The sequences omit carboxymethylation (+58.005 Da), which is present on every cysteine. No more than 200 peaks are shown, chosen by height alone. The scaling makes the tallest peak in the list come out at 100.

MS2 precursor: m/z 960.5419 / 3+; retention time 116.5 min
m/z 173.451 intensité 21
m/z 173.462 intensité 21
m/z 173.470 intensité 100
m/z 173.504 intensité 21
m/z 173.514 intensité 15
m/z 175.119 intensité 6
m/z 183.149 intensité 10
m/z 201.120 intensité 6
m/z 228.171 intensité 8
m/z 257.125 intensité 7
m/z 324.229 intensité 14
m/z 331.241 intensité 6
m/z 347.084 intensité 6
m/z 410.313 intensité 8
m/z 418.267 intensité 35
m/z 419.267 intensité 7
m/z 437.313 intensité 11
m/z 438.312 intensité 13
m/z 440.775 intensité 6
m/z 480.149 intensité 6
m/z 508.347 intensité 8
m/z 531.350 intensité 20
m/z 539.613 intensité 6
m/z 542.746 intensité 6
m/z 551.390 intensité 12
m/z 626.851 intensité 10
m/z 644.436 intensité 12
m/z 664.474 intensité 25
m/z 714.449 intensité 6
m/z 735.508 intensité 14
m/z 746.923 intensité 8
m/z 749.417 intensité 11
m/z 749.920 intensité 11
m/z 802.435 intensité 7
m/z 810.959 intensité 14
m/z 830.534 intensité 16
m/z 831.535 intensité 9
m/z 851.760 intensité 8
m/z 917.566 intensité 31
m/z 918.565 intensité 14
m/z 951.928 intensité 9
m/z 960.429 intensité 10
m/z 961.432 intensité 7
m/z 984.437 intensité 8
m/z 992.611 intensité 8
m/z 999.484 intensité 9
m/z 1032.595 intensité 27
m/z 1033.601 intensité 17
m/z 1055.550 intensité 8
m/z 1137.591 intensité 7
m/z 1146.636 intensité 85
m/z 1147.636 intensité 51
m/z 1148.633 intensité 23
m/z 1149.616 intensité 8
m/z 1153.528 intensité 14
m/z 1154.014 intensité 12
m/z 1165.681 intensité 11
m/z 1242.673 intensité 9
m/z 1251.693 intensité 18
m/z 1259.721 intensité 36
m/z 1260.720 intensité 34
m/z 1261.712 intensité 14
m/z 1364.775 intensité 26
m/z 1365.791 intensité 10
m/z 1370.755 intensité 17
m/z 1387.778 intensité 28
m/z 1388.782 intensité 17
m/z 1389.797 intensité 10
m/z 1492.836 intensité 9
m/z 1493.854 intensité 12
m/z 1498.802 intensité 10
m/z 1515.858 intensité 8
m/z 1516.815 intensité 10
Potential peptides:
* KVPILLAQEGDSLQQLNDSSVIISALK - 99%
Intensity explained: 64%
Bonds covered: 17 of 26
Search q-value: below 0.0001
Order not shown by the fragments: K1-V2, P3-I4, Q8-E9, G10-S12, S20-V21, S24-K27
Labelled peaks: 201.12 = y4-NH3++, 228.17 = b2, 257.13 = QQ internal, 324.23 = b6-NH3++, 410.31 = a4, 418.27 = y4, 419.27 = y4 M+1, 437.31 = PILL internal, 438.31 = b4, 508.35 = PILLA internal, 531.35 = y5, 551.39 = b5, 644.44 = y6, 664.47 = b6, 735.51 = b7, 746.92 = b14++, 749.42 = y14-H2O++, 749.92 = y14-H2O++ M+1, 802.44 = b15-NH3++, 810.96 = b15++, 830.53 = y8, 831.54 = y8 M+1, 917.57 = y9, 918.57 = y9 M+1, 992.61 = b9, 1032.60 = y10, 1033.60 = y10 M+1, 1146.64 = y11, 1147.64 = y11 M+1, 1148.63 = y11 M+2, 1251.69 = b12, 1259.72 = y12, 1260.72 = y12 M+1, 1364.78 = b13, 1370.76 = y13-NH3, 1387.78 = y13, 1388.78 = y13 M+1, 1389.80 = y13 M+2, 1492.84 = b14, 1498.80 = y14-NH3

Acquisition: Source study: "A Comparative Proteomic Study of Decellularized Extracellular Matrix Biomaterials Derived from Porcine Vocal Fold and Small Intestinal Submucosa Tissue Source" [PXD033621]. Species: Sus scrofa. The study compares the proteomes of decellularized extracellular matrix (dECM) biomaterials from two porcine tissue sources. Native vocal fold tissue, vocal fold dECM, and a commercial small intestinal submucosa dECM were each analysed in six runs. Protease used: trypsin. The experiment used Orbitrap Fusion as its mass spectrometer.